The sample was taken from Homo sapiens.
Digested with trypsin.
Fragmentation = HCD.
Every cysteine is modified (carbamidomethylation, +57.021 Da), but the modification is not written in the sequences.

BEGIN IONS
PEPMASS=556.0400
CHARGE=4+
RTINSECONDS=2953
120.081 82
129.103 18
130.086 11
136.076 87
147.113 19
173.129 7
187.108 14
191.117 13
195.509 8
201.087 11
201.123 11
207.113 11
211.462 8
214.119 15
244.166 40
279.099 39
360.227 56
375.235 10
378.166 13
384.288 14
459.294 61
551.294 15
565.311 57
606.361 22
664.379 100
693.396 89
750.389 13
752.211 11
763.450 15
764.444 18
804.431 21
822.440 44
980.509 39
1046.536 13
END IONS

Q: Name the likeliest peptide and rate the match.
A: GTHGVIVVYDVTSAESFVNVK (fairly confident, 90%)

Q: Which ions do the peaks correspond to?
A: y1 147.113 | y3 360.227 | y4 459.294 | y5 606.361 | y6 693.396 | y7 822.440 | y9 980.509 | b6 565.311 | b7 664.379 | b8 763.450 | y1-H2O 129.103 | y1-NH3 130.086 | y7-H2O 804.431 | int VT-CO 173.129 | int AE 201.087 | int VT 201.123 | int VN 214.119 | int YD 279.099 | int VYD 378.166 | immonium F 120.081 | immonium Y 136.076

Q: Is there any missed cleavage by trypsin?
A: The peptide contains none.